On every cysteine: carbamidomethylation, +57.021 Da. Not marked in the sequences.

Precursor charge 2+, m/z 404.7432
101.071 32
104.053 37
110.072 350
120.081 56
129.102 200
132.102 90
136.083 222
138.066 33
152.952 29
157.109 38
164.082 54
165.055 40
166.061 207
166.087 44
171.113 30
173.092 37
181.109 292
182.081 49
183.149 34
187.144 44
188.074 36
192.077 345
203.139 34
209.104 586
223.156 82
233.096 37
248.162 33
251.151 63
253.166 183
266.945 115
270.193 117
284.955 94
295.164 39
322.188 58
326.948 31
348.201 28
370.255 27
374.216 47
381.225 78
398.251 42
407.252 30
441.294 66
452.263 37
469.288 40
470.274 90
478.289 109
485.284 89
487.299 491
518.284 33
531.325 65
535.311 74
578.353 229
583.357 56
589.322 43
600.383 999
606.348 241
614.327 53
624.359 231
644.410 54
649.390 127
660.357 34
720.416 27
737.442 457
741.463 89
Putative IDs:
  AHLRQAL - 99%
Theoretical neutral mass: 807.4715 Da | Share of listed intensity explained: 61% | Backbone bonds with an ion: 6 of 6 | Organism: Caenorhabditis elegans | Neutral mass: 807.472 Da | Residues the ladder does not order: none
Annotated peaks:
- 132.102: y1
- 203.139: y2
- 487.299: y4
- 600.383: y5
- 737.442: y6
- 209.104: b2
- 322.188: b3
- 478.289: b4
- 606.348: b5
- 469.288: y4-H2O
- 470.274: y4-NH3
- 583.357: y5-NH3
- 720.416: y6-NH3
- 589.322: b5-NH3
- 295.164: b5-NH3^2
- 660.357: b6-NH3
- 181.109: a2
- 578.353: a5
- 223.156: internal HL-CO
- 251.151: internal HL
- 270.193: internal LR
- 398.251: internal LRQ
- 407.252: internal HLR
- 535.311: internal HLRQ
- 101.071: Q immonium
- 110.072: H immonium

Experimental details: The sample analysed here came from Caenorhabditis elegans. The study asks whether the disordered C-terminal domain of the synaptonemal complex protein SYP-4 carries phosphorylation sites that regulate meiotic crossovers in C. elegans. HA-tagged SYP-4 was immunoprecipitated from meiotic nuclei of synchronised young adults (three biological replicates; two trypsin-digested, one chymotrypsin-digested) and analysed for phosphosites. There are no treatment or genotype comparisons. Recorded for this sample: strain: syp-4::ha(ie29); gfp::cosa-1(meIs8); genotype: HA-tagged SYP-4, GFP-tagged COSA-1; material: meiotic nuclei from germline; time: young adult (48 hours after L1); medium: peptone-enriched nematode growth medium with E. coli OP50; treatment: bait: anti-HA antibody (SYP-4::HA); extract: anti-HA immunoprecipitation, in-gel digestion. Enzymatic digestion was performed using chymotrypsin.